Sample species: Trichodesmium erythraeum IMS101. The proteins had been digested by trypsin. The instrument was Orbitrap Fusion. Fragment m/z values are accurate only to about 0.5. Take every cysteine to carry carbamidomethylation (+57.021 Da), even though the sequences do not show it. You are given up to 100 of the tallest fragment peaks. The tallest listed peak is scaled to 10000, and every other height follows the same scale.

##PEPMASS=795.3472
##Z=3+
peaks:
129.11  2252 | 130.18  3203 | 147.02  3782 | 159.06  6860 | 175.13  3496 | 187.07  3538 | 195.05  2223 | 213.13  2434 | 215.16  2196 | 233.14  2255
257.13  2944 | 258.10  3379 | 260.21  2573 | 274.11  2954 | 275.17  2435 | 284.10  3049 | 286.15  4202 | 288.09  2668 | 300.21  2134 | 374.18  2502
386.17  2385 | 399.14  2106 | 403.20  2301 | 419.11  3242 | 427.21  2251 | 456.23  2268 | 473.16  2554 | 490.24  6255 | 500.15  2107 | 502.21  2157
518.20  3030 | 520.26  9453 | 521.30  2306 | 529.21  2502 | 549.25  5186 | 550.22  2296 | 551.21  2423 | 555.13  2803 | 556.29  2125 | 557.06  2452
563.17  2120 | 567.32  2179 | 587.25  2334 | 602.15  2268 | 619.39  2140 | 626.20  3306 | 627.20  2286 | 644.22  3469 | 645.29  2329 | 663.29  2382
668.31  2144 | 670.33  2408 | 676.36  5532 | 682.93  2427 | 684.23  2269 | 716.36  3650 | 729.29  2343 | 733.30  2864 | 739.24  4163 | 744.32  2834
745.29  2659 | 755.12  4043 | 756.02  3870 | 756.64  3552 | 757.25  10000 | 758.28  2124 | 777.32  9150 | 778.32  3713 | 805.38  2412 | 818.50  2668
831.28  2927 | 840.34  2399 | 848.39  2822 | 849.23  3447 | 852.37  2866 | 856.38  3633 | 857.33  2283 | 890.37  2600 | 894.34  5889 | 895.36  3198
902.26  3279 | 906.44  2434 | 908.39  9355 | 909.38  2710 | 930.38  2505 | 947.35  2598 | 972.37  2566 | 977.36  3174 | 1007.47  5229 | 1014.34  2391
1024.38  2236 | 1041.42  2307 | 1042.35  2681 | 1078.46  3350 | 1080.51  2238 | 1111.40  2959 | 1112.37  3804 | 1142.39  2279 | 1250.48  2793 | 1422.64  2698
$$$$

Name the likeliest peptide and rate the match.
  GHDCSSIVDASLTM[Oxidation]VMDGDMVK 0.95

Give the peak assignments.
147.02  y1+
549.25  y5+
894.34  y8+
1041.42  y9+
1142.39  y10+
195.05  b2+
557.06  b5+
644.22  b6+
757.25  b7+
856.38  b8+
1042.35  b10+
947.35  b18++
129.11  y1-H2O+
619.39  y11-H2O++
626.20  b6-H2O+
739.24  b7-H2O+
1111.40  b11-H2O+
729.29  a7+
1024.38  b10-H2O+ or y9-NH3+
550.22  y5+ M+1
758.28  b7+ M+1
857.33  b8+ M+1
895.36  y8+ M+1

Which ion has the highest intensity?
m/z 757.25, ion b7+, the first 7 residues (GHDCSSI), charge 1+.